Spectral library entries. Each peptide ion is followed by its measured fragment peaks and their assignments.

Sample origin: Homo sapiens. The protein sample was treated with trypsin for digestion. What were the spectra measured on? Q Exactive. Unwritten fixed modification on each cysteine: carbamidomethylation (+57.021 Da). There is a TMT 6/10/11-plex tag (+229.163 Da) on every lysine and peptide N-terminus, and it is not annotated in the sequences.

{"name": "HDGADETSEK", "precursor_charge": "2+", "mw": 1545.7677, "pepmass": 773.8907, "ions": [[110.071,75,"immonium H"],[113.532,54],[124.439,50],[135.284,46],[136.302,45],[138.054,86],[139.739,57],[157.561,49],[159.133,50],[165.866,53],[176.159,106],[184.175,49],[188.160,266],[193.417,59],[225.026,51],[226.302,50],[230.159,76],[230.170,999,"tag ion"],[253.093,54],[256.683,47],[262.225,47],[274.927,52],[301.448,50],[339.234,134,"a1"],[367.228,188,"b1"],[376.274,268,"y1"],[406.260,55],[458.279,89],[482.254,313,"b2"],[523.293,60],[539.277,73,"b3"],[592.350,130,"y3"],[604.926,55],[634.221,55],[678.387,67],[693.395,89,"y4"],[725.340,197,"b5"],[759.071,66],[822.440,81,"y5"],[1065.524,202,"y8"],[1281.821,60],[1388.642,64],[1389.641,144],[1467.291,66]]}
Match probability: 99%

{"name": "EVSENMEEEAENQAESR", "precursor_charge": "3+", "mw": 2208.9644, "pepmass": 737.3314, "ions": [[110.071,110],[112.086,95,"immonium R-NH3"],[120.080,120],[133.060,109],[136.075,114],[155.081,110],[158.092,172,"y1-NH3"],[175.118,427,"y1"],[186.112,114],[195.076,75],[198.075,89],[199.070,81],[201.087,126,"int EA"],[211.008,84],[213.086,109],[214.107,193],[226.081,137,"int EN-H2O"],[230.170,456,"tag ion"],[241.081,301],[243.107,81,"int NQ"],[244.092,85,"int EN"],[245.124,82,"y2-NH3"],[258.090,317],[262.150,337,"y2"],[271.129,412],[284.123,88],[297.119,81],[331.216,115,"a1"],[359.212,410,"b1"],[376.275,303],[391.193,89,"y3"],[430.192,66,"int VSEN"],[430.285,110,"a2"],[458.280,350,"b2"],[462.230,120,"y4"],[471.189,120],[474.239,158],[490.317,202],[527.245,121],[527.302,139,"b3-H2O"],[545.312,265,"b3"],[573.260,68,"y5-NH3"],[587.325,127],[590.288,95,"y5"],[637.368,71],[646.358,143,"a4"],[656.342,68,"b4-H2O"],[674.353,491,"b4"],[691.383,81],[702.349,201],[704.330,188,"y6"],[718.412,192],[760.401,139,"a5"],[771.374,79,"b5-NH3"],[788.396,999,"b5"],[790.391,82],[814.416,115],[816.354,81],[833.372,160,"y7"],[904.410,216,"y8"],[919.437,179,"b6"],[1033.458,79,"y9"],[1048.475,83,"b7"],[1162.495,107,"y10"]]}
Match probability: 99%

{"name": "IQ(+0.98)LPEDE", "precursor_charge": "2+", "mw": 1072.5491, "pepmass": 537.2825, "ions": [[110.071,137],[120.080,22],[136.039,35],[136.075,41],[144.065,47],[148.060,186,"y1"],[149.044,101],[150.043,23],[167.055,250],[168.053,45],[172.060,215],[173.149,32],[175.118,39],[181.060,22],[182.044,22],[185.055,127],[187.143,31],[199.071,26],[199.107,106],[201.086,118],[203.065,39],[211.009,77],[213.004,64],[215.138,20],[217.081,26],[223.062,21],[225.042,36],[226.041,26],[227.066,38],[227.102,85],[228.049,51],[230.169,444,"tag ion"],[239.094,57],[240.094,34],[243.097,178],[245.076,59,"y2-H2O"],[263.086,78,"y2"],[281.050,32],[282.049,30],[283.030,24],[284.030,22],[299.061,531],[315.258,173,"a1"],[342.129,82,"int PED"],[342.269,22],[343.253,218,"b1"],[344.975,126],[345.975,148],[359.027,39],[360.027,68],[372.139,72],[376.274,141],[416.035,68],[444.300,187,"a2"],[472.295,999,"b2"],[473.293,31],[490.317,141],[557.384,155,"a3"],[585.379,401,"b3"],[603.400,113],[682.431,28,"b4"],[702.467,27],[783.478,29,"a5"],[811.473,20,"b5"]]}
Match probability: 99%